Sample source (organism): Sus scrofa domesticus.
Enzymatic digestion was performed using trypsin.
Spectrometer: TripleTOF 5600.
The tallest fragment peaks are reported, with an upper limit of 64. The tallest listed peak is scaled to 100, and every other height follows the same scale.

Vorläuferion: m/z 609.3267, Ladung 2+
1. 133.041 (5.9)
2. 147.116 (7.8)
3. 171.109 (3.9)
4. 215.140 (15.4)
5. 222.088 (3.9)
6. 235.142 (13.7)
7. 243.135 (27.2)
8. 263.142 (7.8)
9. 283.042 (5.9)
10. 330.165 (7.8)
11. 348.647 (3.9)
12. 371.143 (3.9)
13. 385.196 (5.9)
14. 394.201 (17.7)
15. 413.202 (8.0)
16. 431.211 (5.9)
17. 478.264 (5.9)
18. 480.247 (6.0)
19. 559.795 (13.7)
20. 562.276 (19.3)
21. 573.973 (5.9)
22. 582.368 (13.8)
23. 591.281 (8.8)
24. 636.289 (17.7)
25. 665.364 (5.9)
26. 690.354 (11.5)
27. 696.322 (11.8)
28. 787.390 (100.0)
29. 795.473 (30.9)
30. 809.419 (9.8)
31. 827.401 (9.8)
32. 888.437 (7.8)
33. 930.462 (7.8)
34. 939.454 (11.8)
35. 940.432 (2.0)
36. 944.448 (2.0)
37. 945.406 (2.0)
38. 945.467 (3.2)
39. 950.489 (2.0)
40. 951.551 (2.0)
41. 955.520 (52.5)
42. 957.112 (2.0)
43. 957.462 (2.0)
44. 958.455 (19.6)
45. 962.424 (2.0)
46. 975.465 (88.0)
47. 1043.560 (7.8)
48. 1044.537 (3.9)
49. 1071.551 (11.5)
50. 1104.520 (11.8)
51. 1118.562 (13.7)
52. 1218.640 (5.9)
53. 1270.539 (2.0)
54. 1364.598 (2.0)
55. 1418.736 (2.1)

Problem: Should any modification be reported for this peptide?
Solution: Yes. To be listed: carbamidomethylation on C3.

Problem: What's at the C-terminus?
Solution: K (lysine).

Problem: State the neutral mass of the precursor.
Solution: 1216.639 Da, from (m/z − 1.00728) × 2.

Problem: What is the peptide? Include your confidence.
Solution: VYC[+57.0215]GRPPQIK, probability 99%

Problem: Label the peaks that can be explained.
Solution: [(955.52, "y8+"), (795.47, "y7+"), (958.46, "b8+"), (636.29, "b5+"), (582.37, "y5+"), (235.14, "a2+"), (559.80, "y9++"), (1118.56, "y9+"), (1071.55, "b9+"), (147.12, "y1+"), (263.14, "b2+"), (930.46, "a8+"), (478.26, "y8++"), (940.43, "b8-H2O+")]

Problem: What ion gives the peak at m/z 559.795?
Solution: The ion y9++ gives the peak at m/z 559.795; it corresponds to the last 9 residues (YCGRPPQIK), charge 2+.

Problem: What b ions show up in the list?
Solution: b2, b5, b8 and b9.

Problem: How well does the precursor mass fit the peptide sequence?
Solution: Calculated m/z: 609.3266; error: +0.2 ppm.